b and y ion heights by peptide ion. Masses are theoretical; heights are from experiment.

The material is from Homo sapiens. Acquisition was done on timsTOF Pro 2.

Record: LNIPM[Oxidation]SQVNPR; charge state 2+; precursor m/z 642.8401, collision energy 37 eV
228.134 799 b2
341.218 870 b3
386.215 646 y3
613.342 811 y5
700.374 529 y6
847.409 729 y7
899.466 588 b8
944.462 999 y8
1057.546 588 y9

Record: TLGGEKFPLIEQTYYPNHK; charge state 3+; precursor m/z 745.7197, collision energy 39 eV
215.139 421 b2
272.160 592 b3
284.172 717 y2
329.182 473 b4
367.198 66 b7++
398.215 145 y3
411.201 730 y6++
415.724 624 b8++
458.225 289 b5
461.725 999 y7++
472.266 644 b9++
495.267 408 y4
528.808 657 b10++
586.320 421 b6
590.275 375 y9++
593.329 289 b11++
657.359 624 b12++
658.331 868 y5
707.882 579 b13++
733.388 381 b7
751.886 723 y12++
821.394 683 y6
830.441 270 b8
922.442 250 y7
943.525 598 b9
1011.010 329 y17++
1050.500 289 y8
1056.609 473 b10
1179.543 283 y9
1185.651 644 b11
1292.627 237 y10
1405.711 394 y11
1414.758 315 b13
1502.764 315 y12

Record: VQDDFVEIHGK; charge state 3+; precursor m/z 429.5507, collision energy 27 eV
341.193 100 y3
454.277 245 y4
458.188 222 b4
583.320 999 y5
682.388 708 y6
704.325 249 b6
829.457 222 y7
944.484 256 y8
1059.510 168 y9

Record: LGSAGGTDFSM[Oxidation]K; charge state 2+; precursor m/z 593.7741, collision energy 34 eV
258.145 604 b3
381.180 432 y3
386.203 999 b5
643.276 760 y5
744.323 432 y6
801.345 552 y7
858.366 604 y8
929.403 581 y9
1016.435 410 y10
1073.457 745 y11

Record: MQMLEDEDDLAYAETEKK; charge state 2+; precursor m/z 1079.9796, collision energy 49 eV
391.147 999 b3
504.231 204 b4
505.298 539 y4
633.273 388 b5
634.341 164 y5
705.378 289 y6
868.441 329 y7
939.478 401 y8
992.370 335 b8
1220.481 526 b10
1291.518 217 b11
1655.728 368 y14

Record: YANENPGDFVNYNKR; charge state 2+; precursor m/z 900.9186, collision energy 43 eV
478.193 746 b4
580.320 999 y4
592.236 519 b5
689.289 923 b6
694.363 986 y5
940.500 784 y7
1055.527 519 y8
1209.601 721 y10
1221.517 417 b11
1323.644 734 y11
1384.580 632 b12

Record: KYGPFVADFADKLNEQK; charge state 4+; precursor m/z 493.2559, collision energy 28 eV
275.171 715 y2
349.187 999 b3
439.724 953 b8++
473.254 770 y8++
518.257 541 y4
546.788 788 y9++
593.308 972 b5
604.301 669 y10++
631.341 614 y5
639.820 605 y11++
689.354 825 y12++
692.377 596 b6
759.436 907 y6
874.463 458 y7
878.441 770 b8
945.500 541 y8

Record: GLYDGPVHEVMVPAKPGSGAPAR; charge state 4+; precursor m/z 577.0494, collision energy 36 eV
343.209 273 y3
356.690 530 y8++
414.246 322 y4
420.738 295 y9++
471.267 377 y5
504.783 491 y11++
506.225 442 b5
534.261 186 b10++
554.317 284 y12++
558.299 218 y6
615.321 333 y7
669.372 540 y14++
702.346 240 b7
712.374 999 y8
802.422 431 y16++
839.405 366 b8
840.469 360 y9
874.445 262 b17++
911.506 131 y10
946.472 322 b19++
968.447 246 b9
1008.559 49 y11
1107.627 229 y12
1198.556 317 b11
1238.667 328 y13
1466.778 229 y15

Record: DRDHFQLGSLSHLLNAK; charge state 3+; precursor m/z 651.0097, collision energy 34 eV
332.193 269 y3
387.162 232 b3
400.178 355 b6++
445.277 170 y4
448.272 999 y8++
456.720 188 b7++
485.230 211 b8++
491.788 576 y9++
524.221 174 b4
528.747 559 b9++
558.361 406 y5
576.840 344 y11++
628.805 351 b11++
640.870 65 y12++
671.290 72 b5
695.420 89 y6
697.334 310 b12++
753.876 348 b13++
782.452 300 y7
799.348 327 b6
810.418 320 b14++
867.440 430 b15++
895.536 201 y8
902.958 266 b16++
912.432 218 b7
969.454 188 b8
982.568 198 y9
1039.589 89 y10
1056.486 218 b9
1152.674 290 y11
1256.602 61 b11